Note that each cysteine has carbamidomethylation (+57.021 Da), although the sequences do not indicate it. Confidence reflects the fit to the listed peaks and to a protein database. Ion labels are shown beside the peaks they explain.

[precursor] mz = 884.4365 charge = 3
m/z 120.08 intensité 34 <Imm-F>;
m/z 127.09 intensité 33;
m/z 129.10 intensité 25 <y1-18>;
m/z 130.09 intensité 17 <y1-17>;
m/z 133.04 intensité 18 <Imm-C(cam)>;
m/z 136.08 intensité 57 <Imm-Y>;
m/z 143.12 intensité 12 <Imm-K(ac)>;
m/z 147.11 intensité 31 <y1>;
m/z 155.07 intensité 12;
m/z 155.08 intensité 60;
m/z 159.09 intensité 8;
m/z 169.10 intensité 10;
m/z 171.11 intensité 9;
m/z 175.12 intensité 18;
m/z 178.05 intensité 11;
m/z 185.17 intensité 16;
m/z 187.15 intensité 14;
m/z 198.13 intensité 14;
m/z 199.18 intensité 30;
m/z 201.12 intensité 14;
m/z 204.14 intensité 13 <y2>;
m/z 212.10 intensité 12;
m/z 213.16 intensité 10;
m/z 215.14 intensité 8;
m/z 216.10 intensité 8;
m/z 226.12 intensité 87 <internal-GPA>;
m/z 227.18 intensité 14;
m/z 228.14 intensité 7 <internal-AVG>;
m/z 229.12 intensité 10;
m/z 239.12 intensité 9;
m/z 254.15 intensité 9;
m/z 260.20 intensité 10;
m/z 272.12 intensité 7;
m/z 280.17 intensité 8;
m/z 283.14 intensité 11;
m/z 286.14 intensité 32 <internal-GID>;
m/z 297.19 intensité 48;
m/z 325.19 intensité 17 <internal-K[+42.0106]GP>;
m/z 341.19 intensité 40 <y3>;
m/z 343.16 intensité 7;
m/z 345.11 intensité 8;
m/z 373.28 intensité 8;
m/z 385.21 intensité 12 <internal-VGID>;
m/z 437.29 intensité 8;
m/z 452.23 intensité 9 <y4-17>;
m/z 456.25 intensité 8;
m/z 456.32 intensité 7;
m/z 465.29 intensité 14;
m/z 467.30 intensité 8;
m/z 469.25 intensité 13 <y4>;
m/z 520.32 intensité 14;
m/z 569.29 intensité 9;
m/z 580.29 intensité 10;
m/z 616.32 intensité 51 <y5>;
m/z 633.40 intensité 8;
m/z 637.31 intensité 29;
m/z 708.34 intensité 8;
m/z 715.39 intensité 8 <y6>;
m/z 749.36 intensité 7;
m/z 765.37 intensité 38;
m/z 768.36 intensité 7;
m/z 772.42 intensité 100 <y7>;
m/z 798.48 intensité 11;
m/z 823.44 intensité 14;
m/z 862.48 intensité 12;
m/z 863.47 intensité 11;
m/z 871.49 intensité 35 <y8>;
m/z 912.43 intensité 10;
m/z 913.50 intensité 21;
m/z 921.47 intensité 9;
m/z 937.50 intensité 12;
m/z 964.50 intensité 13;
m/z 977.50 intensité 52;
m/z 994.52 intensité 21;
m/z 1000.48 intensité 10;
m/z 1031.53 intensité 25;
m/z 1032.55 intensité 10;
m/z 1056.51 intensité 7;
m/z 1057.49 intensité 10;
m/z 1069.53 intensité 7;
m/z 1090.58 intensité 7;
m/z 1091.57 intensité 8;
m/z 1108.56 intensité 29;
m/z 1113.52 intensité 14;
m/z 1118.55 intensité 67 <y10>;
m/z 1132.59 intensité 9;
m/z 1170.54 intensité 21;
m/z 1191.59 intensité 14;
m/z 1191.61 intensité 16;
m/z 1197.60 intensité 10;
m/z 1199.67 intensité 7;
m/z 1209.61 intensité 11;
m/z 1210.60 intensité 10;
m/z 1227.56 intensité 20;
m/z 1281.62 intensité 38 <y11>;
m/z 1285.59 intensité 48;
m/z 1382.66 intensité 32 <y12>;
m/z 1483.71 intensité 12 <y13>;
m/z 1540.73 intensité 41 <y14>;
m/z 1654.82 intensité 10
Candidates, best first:
#1 MSK[+42.0106]GPAVGIDLGTTYSCVGVFQHGK: 60%
#2 [+42.0106]-MSKGPAVGIDLGTTYSCVGVFQHGK: 40%
Positional isomers that this scan does not fully resolve.
Source protein: Heat shock cognate 71 kDa protein (HSPA8, P11142); Location: 1-25; Measured neutral mass: 2650.288 Da

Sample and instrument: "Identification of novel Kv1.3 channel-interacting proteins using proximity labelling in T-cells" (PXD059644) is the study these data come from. Sample: Homo sapiens. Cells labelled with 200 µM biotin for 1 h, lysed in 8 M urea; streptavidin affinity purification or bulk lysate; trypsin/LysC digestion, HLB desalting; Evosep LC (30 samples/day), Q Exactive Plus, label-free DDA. Recorded for this sample: strain: Jurkat clone E6-1; material: cells; medium: RPMI-1640 with 10% FBS. Proteins were proteolysed with trypsin. These are deconvoluted peaks, so an ion of higher charge, the precursor included, can appear at its 1+ m/z.